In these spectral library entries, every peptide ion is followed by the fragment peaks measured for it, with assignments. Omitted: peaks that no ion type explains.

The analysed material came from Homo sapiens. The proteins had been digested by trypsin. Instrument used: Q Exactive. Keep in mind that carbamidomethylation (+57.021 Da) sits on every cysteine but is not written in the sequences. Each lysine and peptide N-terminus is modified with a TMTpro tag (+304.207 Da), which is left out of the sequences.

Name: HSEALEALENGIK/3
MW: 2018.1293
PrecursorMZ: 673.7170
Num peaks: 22
365.195 6 b4++
421.737 3 b5++
442.270 10 b1
451.318 100 y1
486.258 7 b6++
521.777 12 b7++
529.305 2 b2
564.402 26 y2
621.424 35 y3
658.346 11 b3
718.439 11 y4-NH3
729.383 27 b4
735.466 48 y4
842.466 21 b5
847.482 22 y5-NH3
864.509 28 y5
960.567 5 y6-NH3
971.508 27 b6
977.591 10 y6
1042.548 31 b7
1048.629 5 y7
1155.627 9 b8
ID confidence: confident

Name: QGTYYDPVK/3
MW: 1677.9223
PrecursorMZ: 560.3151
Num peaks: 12
442.161 8 int YYD
490.294 10 b2
550.388 34 y2
573.332 23 b3-H2O
591.344 48 b3
647.441 100 y3
726.409 10 a4
736.395 10 b4-H2O
754.405 82 b4
762.467 16 y4
917.469 14 b5
1032.495 77 b6
ID confidence: confident

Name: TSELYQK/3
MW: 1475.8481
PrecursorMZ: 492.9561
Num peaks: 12
406.260 6 b1
451.318 69 y1
475.282 3 b2-H2O
562.349 29 y2-NH3
579.378 38 y2
594.341 7 a3
604.324 3 b3-H2O
622.335 95 b3
707.427 12 a4
735.419 100 b4
742.440 15 y3
898.481 15 b5
ID confidence: confident

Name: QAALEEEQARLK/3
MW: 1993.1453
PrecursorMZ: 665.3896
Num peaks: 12
405.277 8 a1
433.276 42 b1
451.318 100 y1
504.310 28 b2
524.826 10 y6++
564.401 37 y2
575.345 39 b3
688.428 42 b4
703.476 20 y3-NH3
817.473 58 b5
946.514 49 b6
1177.678 33 y7
ID confidence: confident

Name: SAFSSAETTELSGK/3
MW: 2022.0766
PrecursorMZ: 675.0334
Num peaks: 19
392.246 2 b1
451.319 29 y1
463.283 11 b2
508.340 89 y2
577.362 4 y3-H2O
595.372 100 y3
610.350 19 b3
679.372 3 b4-H2O
690.445 3 y4-H2O
697.383 15 b4
708.456 43 y4
766.404 17 b5-H2O
784.415 26 b5
819.489 4 y5-H2O
855.452 39 b6
938.547 6 y6
984.494 48 b7
1067.531 6 b8-H2O
1085.541 17 b8
ID confidence: confident

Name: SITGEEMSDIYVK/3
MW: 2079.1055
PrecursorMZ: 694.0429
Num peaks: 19
305.214 5 intact tag
392.242 4 b1
417.161 2 int TGEE
451.319 86 y1
463.147 4 int EMSD
487.320 2 b2-H2O
505.329 18 b2
550.388 80 y2
588.367 2 b3-H2O
606.377 24 b3
663.398 14 b4
713.451 100 y3
792.441 51 b5
826.534 14 y4
903.467 13 b6-H2O
921.484 92 b6
941.562 5 y5
1052.524 12 b7
1254.583 90 b9
ID confidence: confident